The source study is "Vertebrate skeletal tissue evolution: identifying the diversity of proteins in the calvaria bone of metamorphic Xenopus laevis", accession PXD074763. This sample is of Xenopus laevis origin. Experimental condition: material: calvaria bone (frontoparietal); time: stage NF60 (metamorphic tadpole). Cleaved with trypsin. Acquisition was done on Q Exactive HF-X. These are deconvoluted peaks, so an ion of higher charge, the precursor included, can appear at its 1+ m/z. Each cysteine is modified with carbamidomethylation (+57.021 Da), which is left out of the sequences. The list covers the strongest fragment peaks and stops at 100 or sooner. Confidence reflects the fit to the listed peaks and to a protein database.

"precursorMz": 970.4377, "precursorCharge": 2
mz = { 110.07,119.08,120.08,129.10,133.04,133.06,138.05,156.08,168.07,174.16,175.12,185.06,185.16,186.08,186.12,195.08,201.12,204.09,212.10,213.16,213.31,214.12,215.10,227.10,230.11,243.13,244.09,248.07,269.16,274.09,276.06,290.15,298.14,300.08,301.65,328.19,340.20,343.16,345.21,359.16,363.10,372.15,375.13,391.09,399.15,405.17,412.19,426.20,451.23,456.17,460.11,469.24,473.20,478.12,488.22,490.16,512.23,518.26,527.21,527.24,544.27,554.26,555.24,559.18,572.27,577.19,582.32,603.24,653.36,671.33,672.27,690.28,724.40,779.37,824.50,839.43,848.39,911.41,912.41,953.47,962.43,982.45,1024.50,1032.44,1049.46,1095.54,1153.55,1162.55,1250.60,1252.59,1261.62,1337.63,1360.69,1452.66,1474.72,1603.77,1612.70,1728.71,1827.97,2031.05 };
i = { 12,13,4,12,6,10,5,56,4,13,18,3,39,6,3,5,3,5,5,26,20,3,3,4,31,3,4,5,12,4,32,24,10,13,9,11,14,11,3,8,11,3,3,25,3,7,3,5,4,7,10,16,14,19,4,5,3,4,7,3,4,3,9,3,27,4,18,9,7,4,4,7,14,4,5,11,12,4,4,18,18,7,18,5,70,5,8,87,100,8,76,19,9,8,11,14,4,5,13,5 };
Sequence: IVDCDSPEANDAALEALH (confident, 99%)
PTMs: only the fixed ones | Chemical formula: C80H126N22O32S | Monoisotopic mass: 1938.8629 Da | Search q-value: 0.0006 | Observed mass: 1938.861 Da | Peptide ends: one end was not made by the enzyme | Stretches of unproven order: I1-V2
Labelled peaks: y1 (156.08), y2 (269.16), y3 (340.20), y4 (469.24), y5 (582.32), y6 (653.36), y7 (724.40), y8 (839.43), y9 (953.47), y10 (1024.50), y11 (1153.55), y12 (1250.60), y13 (1337.63), y14 (1452.66), y15 (1612.70), b2 (213.16), b3 (328.19), b4 (488.22), b5 (603.24), b6 (690.28), y4-H2O (451.23), b6-H2O (672.27), a2 (185.16), internal-PEA (298.14), internal-CDS (363.10), internal-ANDA (372.15), internal-VDC (375.13), internal-DCD (391.09), internal-PEAN (412.19), internal-DCDS (478.12), internal-VDCD (490.16), internal-PEAND (527.21), Imm-H (110.07), Imm-C(cam) (133.04)